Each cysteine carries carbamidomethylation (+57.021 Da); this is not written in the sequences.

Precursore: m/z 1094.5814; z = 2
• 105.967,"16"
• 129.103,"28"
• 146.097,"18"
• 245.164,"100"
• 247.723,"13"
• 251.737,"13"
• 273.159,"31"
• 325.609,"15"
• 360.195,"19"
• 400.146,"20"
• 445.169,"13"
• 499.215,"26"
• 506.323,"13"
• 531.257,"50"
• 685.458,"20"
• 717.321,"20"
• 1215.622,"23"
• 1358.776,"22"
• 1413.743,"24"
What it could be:
* [Delta:H(2)C(2)]-VFSNGADLSGVTEEAPLKLSK [possible, 40%]
Precursor neutral mass: 2187.148 Da
Labelled peaks: 245.164 is a2; 531.257 is b5; 273.159 is b2; 129.103 is y1-H2O; 1358.776 is y13; 717.321 is b7; 685.458 is y6; 360.195 is b3

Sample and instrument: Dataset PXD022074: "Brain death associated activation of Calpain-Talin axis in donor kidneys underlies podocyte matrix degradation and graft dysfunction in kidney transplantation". The sample analysed here came from Homo sapiens. The study asks whether proteolytic degradation of podocyte cytoskeletal proteins in kidneys donated after brain death relates to post-transplant graft dysfunction. Pooled donor kidney biopsies from suboptimal and good outcome groups were separated by SDS-PAGE, and gel lanes were cut into slices for protein topography and migration analysis (PROTOMAP). Each pool was run in two aliquot lanes. Proteins were proteolysed with trypsin. Spectra from Q Exactive HF.